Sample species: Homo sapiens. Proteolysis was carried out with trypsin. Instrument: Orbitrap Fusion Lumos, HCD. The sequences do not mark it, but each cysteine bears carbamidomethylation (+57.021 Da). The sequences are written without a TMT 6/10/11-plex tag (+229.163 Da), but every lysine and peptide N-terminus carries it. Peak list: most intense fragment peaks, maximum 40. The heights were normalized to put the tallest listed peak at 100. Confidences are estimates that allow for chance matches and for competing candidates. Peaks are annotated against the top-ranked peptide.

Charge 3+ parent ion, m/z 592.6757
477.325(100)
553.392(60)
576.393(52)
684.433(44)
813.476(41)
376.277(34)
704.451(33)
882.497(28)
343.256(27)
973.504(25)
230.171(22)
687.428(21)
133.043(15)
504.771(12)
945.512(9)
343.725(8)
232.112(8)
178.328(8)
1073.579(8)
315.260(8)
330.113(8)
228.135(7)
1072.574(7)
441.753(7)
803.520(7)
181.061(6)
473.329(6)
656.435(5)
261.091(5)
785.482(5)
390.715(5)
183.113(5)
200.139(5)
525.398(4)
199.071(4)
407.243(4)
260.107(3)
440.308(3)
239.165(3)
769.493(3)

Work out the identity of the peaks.
y1 +K (376.277), y2 +T (477.325), y2^2 (239.165), y3 +V (576.393), y4 +Q (704.451), y5 +V (803.520), b1 +L (343.256), b2 +P (440.308), b3 +L (553.392), b4 +M (684.433), b5 +E (813.476), b6 +C (973.504), b7 +V (1072.574), y4-NH3 (687.428), y4-H2O^2 (343.725), a1 (315.260), a3 (525.398), a4 (656.435), a5 (785.482), a6 (945.512), internal VQ-CO (200.139), internal VQ (228.135), internal CV-CO (232.112), internal CV (260.107), internal ME (261.091), immonium C(cam) (133.043), tag ion (230.171), b7 M+1 (1073.579)

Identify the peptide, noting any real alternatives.
* LPLMECVQVTK (99%)